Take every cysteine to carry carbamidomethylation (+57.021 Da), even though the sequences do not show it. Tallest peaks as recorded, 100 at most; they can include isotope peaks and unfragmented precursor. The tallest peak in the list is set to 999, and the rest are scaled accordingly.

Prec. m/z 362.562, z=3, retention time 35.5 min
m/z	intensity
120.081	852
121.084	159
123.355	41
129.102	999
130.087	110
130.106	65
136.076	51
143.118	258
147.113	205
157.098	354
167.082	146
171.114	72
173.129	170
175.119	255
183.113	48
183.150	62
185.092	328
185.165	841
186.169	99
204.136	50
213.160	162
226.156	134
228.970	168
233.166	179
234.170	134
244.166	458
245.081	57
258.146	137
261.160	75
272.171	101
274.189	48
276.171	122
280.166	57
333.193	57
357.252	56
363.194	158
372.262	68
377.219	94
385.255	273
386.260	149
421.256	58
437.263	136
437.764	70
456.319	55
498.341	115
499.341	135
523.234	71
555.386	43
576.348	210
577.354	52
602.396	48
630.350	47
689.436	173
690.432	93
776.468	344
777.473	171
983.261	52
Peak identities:
- y1-H2O, 129.10
- imm(F), 120.08
- a2, 185.17
- y2, 244.17
- int. PS-CO, 157.10
- y7, 776.47
- int. PS, 185.09
- int. LG-CO, 143.12
- y5, 576.35
- y1, 147.11
- y6, 689.44
- y7 isotope, 777.47
- b2, 213.16
- imm(F) isotope, 121.08
- int. PS-H2O, 167.08
- int. SLG, 258.15
- y8++, 437.26
- y2-H2O, 226.16
- int. FK, 276.17
- y1-NH3, 130.09
- a2 isotope, 186.17
- int. LG, 171.11
- y8++ isotope, 437.76
- y3, 372.26
- y1-H2O isotope, 130.11
- int. GFK, 333.19
- y5-NH3++, 280.17
- y5 isotope, 577.35
Peptide: VLPSLGFKPK, probability 0.99
Modified residues: none
Intensity explained: 70%
Backbone bonds with an ion: 7 of 9
Precursor neutral mass: 1084.664 Da
Residues the ladder does not order: V1-L2, G6-F7

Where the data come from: Recorded for this sample: organism: Metallosphaera javensis; material: whole cells; treatment: none (host monoculture). The protease here was trypsin. Data were collected with HCD fragmentation on Orbitrap Exploris 480.